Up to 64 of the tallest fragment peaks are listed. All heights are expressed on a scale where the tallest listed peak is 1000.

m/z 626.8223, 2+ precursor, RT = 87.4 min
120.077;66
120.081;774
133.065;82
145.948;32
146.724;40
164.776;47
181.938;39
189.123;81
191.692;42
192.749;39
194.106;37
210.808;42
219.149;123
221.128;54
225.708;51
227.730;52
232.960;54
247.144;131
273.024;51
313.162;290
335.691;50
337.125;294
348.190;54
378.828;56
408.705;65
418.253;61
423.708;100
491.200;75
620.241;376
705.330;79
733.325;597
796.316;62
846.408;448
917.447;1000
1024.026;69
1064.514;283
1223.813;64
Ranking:
1. [-17.0265]-QAGHGGEIIAFVA, near certain
Elemental formula: C57H85N15O17
Calculated monoisotopic mass: 1251.6248 Da
Matched intensity: 69%
Cleavages seen: 6 of 12
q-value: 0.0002
Protein match: Small ribosomal subunit protein uS8 (rpsH, A0A2K8UDU6)
Protein's organism: Candidatus Thiodictyon
Order taken from the database: Q1-G6, V12-A13
Annotated peaks: 189.123 = y2, 491.200 = b6, 620.241 = b7, 733.325 = b8, 846.408 = b9, 423.708 = b9 2+, 917.447 = b10, 1064.514 = b11, 705.330 = a8, 219.149 = int FV-CO, 247.144 = int FV, 120.081 = imm F

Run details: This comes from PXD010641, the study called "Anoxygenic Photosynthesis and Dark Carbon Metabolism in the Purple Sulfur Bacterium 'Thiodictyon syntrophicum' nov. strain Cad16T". The specimen is from Candidatus Thiodictyon syntrophicum str. Cad16. Conditions of this sample: strain: Cad16T; genome: GCA_002813775.1; material: cells from in situ dialysis bag culture; medium: autotrophic Pfennig's medium II; setting: Lake Cadagno chemocline, in situ. Digestion protease: trypsin. The fragmentation method was HCD, and the measurements were made on Q Exactive.